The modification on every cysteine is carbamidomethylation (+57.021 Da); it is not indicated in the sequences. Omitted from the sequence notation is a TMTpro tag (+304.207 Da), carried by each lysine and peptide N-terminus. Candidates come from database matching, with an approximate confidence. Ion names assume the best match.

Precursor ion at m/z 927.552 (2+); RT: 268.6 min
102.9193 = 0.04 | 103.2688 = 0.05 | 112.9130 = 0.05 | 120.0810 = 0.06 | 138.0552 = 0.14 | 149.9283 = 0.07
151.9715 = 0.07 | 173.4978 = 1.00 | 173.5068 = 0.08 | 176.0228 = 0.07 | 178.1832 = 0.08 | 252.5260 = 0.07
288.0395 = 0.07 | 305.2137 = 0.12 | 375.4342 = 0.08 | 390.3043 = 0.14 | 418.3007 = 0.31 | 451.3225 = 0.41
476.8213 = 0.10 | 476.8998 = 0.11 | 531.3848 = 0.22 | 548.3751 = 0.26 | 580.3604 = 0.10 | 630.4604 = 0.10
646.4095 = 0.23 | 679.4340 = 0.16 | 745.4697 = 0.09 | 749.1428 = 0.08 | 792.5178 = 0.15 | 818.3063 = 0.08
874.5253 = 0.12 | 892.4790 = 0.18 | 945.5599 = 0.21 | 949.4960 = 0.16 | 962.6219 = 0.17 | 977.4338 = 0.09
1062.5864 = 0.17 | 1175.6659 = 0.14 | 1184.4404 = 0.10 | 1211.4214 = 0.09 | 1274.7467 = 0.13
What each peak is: y1 +K 451.3225; y2 +E 580.3604; y3 +V 679.4340; y4 +I 792.5178; y6 +GI 962.6219; b1 +L 418.3007; b2 +L 531.3848; b3 +D 646.4095; b5 +MD 892.4790; b6 +G 949.4960; b7 +I 1062.5864; b8 +I 1175.6659; b9 +V 1274.7467; a1 390.3043; whole tag 305.2137
Best match: LLDMDGIIVEK
Estimated confidence: secure, 99%
Next best: none found
PTMs: only the fixed ones | Molecular formula: C71[13C]14H146N14[15N]4O24S | Explained intensity: 45% | Bond coverage: 9 of 10 | Species: Mus musculus

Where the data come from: The sample comes from Mus musculus. Digestion enzyme: trypsin. MS instrument: Orbitrap Fusion | fragmentation: HCD.